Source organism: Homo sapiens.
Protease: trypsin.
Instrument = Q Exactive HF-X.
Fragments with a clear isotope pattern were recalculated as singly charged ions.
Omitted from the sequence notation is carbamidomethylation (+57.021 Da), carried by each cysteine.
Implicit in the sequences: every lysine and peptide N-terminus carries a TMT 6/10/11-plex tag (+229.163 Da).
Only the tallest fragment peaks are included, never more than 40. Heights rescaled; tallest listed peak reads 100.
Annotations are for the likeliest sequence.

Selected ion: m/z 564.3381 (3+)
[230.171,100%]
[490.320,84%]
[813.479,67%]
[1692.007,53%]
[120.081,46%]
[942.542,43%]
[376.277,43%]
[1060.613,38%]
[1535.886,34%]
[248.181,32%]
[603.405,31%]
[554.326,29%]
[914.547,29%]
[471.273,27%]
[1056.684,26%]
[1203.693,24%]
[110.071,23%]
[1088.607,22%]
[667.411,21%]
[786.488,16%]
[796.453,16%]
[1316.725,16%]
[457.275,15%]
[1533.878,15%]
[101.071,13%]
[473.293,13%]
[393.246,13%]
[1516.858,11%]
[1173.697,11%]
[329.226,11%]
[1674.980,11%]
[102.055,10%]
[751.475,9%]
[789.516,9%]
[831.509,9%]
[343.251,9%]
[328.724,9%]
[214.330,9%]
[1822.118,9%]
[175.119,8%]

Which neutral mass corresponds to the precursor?
Applying (m/z − 1.00728) × 3 yields 1689.992 Da.

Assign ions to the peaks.
101.07  imm(Q)
102.06  imm(E)
120.08  imm(F)
230.17  cleaved tag
376.28  y1
471.27  b6^2+
473.29  y2-NH3
490.32  y2
554.33  b3-NH3
603.41  y3
667.41  b4-NH3
796.45  b5-NH3
813.48  b5
1060.61  a7
1088.61  b7

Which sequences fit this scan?
1. RQGLEQFINK (confident, 99%)

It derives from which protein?
Sorting nexin-12 (SNX12, Q9UMY4), residues 120 to 129.

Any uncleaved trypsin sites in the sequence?
The count is 1, after R1.

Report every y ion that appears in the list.
y1, y2 and y3.

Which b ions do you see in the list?
b5, b6 and b7.